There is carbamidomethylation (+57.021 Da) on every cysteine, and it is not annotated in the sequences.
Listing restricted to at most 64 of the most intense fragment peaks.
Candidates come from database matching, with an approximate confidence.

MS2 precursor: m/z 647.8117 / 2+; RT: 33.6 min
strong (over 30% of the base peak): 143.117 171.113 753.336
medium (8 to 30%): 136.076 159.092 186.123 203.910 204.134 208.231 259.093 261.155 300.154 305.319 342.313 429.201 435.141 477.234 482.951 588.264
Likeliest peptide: GIEEIFEDTNK
Conf.: confident
Modifications: none
Calculated mass: 1293.6089 Da
Mass error: -0.0 ppm
Explained intensity: 67%
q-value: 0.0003
Order not fixed by the main ion series: G1-I2, F6-E7, D8-T9, N10-K11
Peaks accounted for:
261.16,y2
477.23,y4
753.34,y6
171.11,b2
300.15,b3
429.20,b4
588.26,y5-H2O
143.12,a2
259.09,internal EE

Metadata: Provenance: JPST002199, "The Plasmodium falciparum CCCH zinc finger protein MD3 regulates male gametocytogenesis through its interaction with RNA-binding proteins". Experimental condition: organism: Plasmodium falciparum. Proteolytic enzyme: trypsin. Fragmentation used: HCD.